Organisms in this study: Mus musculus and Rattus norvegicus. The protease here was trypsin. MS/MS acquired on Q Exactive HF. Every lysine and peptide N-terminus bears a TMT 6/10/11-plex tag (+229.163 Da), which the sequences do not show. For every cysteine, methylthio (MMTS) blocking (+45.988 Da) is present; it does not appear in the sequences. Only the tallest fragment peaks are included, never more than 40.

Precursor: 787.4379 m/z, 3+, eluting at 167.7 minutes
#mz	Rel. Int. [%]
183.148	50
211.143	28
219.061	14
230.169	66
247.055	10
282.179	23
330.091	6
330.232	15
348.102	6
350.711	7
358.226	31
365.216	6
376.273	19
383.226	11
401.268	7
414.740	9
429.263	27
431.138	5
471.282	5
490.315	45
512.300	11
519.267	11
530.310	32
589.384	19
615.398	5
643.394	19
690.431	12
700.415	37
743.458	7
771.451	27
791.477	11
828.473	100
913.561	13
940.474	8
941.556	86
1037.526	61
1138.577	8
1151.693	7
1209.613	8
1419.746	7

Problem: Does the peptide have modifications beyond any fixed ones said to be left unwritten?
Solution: Negative.

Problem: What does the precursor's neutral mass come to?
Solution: With 1.00728 as the proton mass, (m/z − 1.00728) × 3 = 2359.292 Da.

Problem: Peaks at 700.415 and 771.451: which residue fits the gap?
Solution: A gap of 71.036 fits alanine (A), residue mass 71.037.

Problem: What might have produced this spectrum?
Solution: QATLGAGLPIATPCTTVNK
Match probability: 99%

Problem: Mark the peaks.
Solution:
ion	m/z
LP-CO internal	183.148
LP internal	211.143
PC-CO internal	219.061
tag ion	230.169
PC internal	247.055
PIA internal	282.179
TPC-H2O internal	330.091
a1	330.232
TPC internal	348.102
b1	358.226
y1	376.273
PIAT internal	383.226
a2	401.268
b2	429.263
y2	490.315
b3-H2O	512.300
y7++	519.267
b3	530.310
y3	589.384
a4	615.398
b4	643.394
y4	690.431
b5	700.415
a6	743.458
b6	771.451
y5	791.477
b7	828.473
a8	913.561
y6	940.474
b8	941.556
y7	1037.526
y8	1138.577
b10	1151.693
y9	1209.613
y11	1419.746

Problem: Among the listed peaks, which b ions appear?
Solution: b1, b2, b3, b4, b5, b6, b7, b8 and b10.

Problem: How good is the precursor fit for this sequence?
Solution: Referenced to the computed m/z of 787.4409, the error is -3.8 ppm.

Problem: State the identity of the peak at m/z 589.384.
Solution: m/z 589.384: y3, the last 3 residues (VNK), charge 1+.